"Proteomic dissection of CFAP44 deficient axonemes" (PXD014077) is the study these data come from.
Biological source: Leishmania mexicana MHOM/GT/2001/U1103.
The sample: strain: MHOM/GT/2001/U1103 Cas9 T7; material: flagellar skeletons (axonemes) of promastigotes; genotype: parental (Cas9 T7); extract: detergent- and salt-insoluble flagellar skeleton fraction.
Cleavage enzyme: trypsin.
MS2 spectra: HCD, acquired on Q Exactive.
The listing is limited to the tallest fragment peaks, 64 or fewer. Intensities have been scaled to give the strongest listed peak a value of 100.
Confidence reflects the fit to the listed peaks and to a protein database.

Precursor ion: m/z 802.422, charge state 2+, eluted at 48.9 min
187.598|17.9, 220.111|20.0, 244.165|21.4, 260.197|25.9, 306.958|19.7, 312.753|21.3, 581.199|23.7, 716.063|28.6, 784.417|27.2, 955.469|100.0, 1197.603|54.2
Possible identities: {"LRAQVEEELEM(ox)LK": "90%"}
Modified residues: oxidation on M11; Cleavages seen: 3 of 12; Order taken from the database: L1-E8, L9-E10, L12-K13
Ions assigned:
m/z 260.20: y2
m/z 955.47: b8
m/z 1197.60: b10